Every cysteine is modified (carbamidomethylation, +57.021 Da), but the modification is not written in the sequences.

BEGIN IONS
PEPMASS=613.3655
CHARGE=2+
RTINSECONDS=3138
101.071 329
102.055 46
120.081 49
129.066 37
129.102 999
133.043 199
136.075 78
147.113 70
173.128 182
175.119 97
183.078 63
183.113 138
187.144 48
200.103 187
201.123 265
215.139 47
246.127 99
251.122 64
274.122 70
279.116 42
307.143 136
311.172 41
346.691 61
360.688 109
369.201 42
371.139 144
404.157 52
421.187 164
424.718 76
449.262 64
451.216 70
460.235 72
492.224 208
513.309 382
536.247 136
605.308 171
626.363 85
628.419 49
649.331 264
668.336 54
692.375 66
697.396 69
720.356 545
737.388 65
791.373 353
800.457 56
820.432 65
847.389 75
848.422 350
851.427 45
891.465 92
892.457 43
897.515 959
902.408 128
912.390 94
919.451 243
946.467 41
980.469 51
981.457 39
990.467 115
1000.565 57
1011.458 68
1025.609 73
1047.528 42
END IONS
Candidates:
- TVKPGDIIQVR (99%)
Modifications: none | Chemical formula: C54H96N16O16 | Theoretical neutral mass: 1224.7190 Da | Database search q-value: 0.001 | Order not shown by the fragments: T1-V2, G5-D6, I7-V10
Assignments:
175.119 → y1
628.419 → y5
800.457 → y7
897.515 → y8
449.262 → y8^2+
1025.609 → y9
513.309 → y9^2+
201.123 → b2
183.113 → b2-18
173.128 → a2
101.071 → imm Q
Probably co-isolated: YRSELAQAQADLANCK (3+), giving y1 147.113, y2 307.143, y3 421.187, y4 492.224, b4 536.247, y5 605.308, b5 649.331, y7 791.373, b7 848.422, y9 990.467, b9 1047.528

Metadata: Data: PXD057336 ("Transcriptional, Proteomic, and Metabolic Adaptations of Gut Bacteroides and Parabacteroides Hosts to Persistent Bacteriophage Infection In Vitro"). Proteolysis was carried out with trypsin. The instrument in this experiment was Orbitrap Exploris 480; ions were fragmented by HCD.